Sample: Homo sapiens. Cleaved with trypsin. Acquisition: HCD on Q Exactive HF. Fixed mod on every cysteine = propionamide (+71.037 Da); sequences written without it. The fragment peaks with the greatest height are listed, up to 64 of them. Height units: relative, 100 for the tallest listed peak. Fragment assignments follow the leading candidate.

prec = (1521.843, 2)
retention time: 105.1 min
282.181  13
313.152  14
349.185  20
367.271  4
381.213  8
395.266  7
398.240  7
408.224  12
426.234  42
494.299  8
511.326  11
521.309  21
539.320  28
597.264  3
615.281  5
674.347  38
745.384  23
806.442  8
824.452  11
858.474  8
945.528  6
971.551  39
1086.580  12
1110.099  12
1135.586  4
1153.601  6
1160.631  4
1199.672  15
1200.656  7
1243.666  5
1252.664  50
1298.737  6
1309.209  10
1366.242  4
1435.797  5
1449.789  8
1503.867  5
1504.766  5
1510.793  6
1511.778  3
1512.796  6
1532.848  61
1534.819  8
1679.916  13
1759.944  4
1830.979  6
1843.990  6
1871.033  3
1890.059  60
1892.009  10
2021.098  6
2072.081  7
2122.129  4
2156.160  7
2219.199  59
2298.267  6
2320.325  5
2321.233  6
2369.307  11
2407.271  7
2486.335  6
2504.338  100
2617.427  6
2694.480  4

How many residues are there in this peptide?
Length: 29 residues.

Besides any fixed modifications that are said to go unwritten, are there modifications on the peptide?
No modification to report.

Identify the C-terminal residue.
R (arginine).

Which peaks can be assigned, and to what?
349.185 [y3], 674.347 [y6], 745.384 [y7], 858.474 [y8], 971.551 [y9], 1086.580 [y10], 1199.672 [y11], 1298.737 [y12], 1435.797 [y13], 1532.848 [y14], 1679.916 [y15], 1890.059 [y17], 945.528 [y17++], 2021.098 [y18], 2122.129 [y19], 2219.199 [y20], 1110.099 [y20++], 1160.631 [y21++], 2407.271 [y22], 2504.338 [y23], 1252.664 [y23++], 2617.427 [y24], 1309.209 [y24++], 1449.789 [y27++], 313.152 [b4], 426.234 [b5], 539.320 [b6], 824.452 [b9], 1153.601 [b12], 1510.793 [b15], 1843.990 [b18], 2072.081 [b20], 2298.267 [b22], 2369.307 [b23], 2694.480 [b26], 2486.335 [y23-H2O], 1243.666 [y23-H2O++], 408.224 [b5-H2O], 521.309 [b6-H2O], 806.442 [b9-H2O], 1135.586 [b12-H2O], 398.240 [a5], 511.326 [a6], 1512.796 [parent-H2O++], 282.181 [PAL internal], 395.266 [PALL internal], 615.281 [PSTPTM internal]

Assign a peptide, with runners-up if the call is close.
* GSPALLPSTPTMPLFPHVLDLLAPLDSSR (fairly confident, 90%)

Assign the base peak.
m/z 2504.338 is y23: the last 23 residues (PSTPTMPLFPHVLDLLAPLDSSR), charge 1+.

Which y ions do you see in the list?
y3, y6, y7, y8, y9, y10, y11, y12, y13, y14, y15, y17, y18, y19, y20, y21, y22, y23, y24 and y27.